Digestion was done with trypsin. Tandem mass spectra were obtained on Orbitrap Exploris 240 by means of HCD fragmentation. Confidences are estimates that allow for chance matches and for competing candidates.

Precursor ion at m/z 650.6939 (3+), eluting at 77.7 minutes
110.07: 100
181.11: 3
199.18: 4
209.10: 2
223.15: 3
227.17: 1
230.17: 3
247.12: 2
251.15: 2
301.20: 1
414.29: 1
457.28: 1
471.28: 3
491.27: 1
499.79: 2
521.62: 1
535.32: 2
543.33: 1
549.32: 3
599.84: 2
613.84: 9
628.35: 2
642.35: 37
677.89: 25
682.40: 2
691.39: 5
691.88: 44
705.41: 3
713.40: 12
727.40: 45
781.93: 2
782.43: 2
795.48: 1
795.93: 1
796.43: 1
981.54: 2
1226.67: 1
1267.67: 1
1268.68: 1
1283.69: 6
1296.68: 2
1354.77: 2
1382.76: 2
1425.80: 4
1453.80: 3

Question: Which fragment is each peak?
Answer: 247.12: y2, 301.20: b1, 414.29: b2, 543.33: b3, 471.28: b6^2, 499.79: b7^2, 549.32: b8^2, 1226.67: b9, 613.84: b9^2, 1283.69: b10, 642.35: b10^2, 1382.76: b11, 691.88: b11^2, 1453.80: b12, 727.40: b12^2, 795.93: b13^2, 682.40: b4-NH3, 795.48: b5-NH3, 981.54: b7-NH3, 491.27: b7-NH3^2, 1354.77: a11, 1425.80: a12, 181.11: AH-CO internal, 199.18: II-CO internal, 209.10: AH internal, 223.15: HI-CO internal, 227.17: II internal, 251.15: HI internal, 110.07: imm. H, 230.17: whole tag, 796.43: b13^2 isotope

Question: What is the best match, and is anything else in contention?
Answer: (+229.16)-ALERLEGVEGVAHIID
How sure: 99%

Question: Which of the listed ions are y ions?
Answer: y2.

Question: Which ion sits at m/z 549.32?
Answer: The ion b8^2 gives the peak at m/z 549.32; it corresponds to the first 8 residues (ALERLEGV), charge 2+.

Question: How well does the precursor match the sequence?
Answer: Compared with the calculated m/z (650.7001), the error amounts to -9.5 ppm.